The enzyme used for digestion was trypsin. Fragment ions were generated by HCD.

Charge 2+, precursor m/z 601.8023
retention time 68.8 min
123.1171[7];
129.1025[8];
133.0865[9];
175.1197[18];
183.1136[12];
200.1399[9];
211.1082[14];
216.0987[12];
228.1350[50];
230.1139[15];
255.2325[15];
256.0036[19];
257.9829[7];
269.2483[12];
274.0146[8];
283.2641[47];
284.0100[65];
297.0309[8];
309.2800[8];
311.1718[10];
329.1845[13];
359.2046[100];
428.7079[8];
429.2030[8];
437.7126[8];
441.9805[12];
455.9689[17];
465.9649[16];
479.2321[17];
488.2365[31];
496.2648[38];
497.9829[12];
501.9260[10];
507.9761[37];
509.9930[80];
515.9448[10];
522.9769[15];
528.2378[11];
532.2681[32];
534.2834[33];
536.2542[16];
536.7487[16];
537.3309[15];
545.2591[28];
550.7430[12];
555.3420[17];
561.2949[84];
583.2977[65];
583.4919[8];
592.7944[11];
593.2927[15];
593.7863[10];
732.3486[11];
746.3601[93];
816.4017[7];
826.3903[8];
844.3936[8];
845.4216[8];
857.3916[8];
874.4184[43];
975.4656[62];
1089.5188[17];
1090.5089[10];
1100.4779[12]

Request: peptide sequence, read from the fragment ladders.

The precursor ion at m/z 601.8023 carries charge 2+, so its neutral mass is 1201.590 Da.

y ions read from the C-terminal end; the starting point is water plus a proton (19.018):
y1 175.1197: +156.1019 = R
y3 359.2046: +184.0849 = tentatively P + S, order unknown
y4 496.2648: +137.0602 = H
y5 583.2977: +87.0329 = S
y6 746.3601: +163.0624 = Y
y7 874.4184: +128.0583 = Q
y8 975.4656: +101.0472 = T
y9 1089.5188: +114.0532 = N
Delta mass, final y ion to intact peptide (MH+): 113.08 = L/I

In the b series, reading runs from the N-terminus and begins at a proton (1.007):
b2 228.1350: +227.1277 = tentatively A + R, or L/I + N, or Q + V, order unknown
b3 329.1845: +101.0495 = T
b ion 844.3936: +515.2091 = residues left unassigned
Subtracting water and the last b ion from MH+: 340.19 = residues left unassigned

Reading, N- to C-terminus: LNTQYSH<gap 184.0849>R (unresolved stretches are given as masses). L = Leu or Ile.

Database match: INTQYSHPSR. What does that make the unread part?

PS weighs 184.085, for the gap of 184.0849.
Whole peptide: calculated 1201.584 Da, measured 1201.590.

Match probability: 0.99
Labelled peaks: 175.1197 (y1), 200.1399 (a2), 211.1082 (b2-NH3), 216.0987 (NT internal), 228.1350 (b2), 230.1139 (TQ internal), 311.1718 (b3-H2O), 329.1845 (b3), 359.2046 (y3), 428.7079 (y7-H2O²⁺), 429.2030 (y7-NH3²⁺), 437.7126 (y7²⁺), 479.2321 (y4-NH3), 488.2365 (y8²⁺), 496.2648 (y4), 536.2542 (y9-H2O²⁺), 536.7487 (y9-NH3²⁺), 545.2591 (y9²⁺), 583.2977 (y5), 592.7944 (prec-H2O²⁺), 593.2927 (prec-NH3²⁺), 746.3601 (y6), 816.4017 (a7), 826.3903 (b7-H2O), 844.3936 (b7), 857.3916 (y7-NH3), 874.4184 (y7), 975.4656 (y8), 1089.5188 (y9)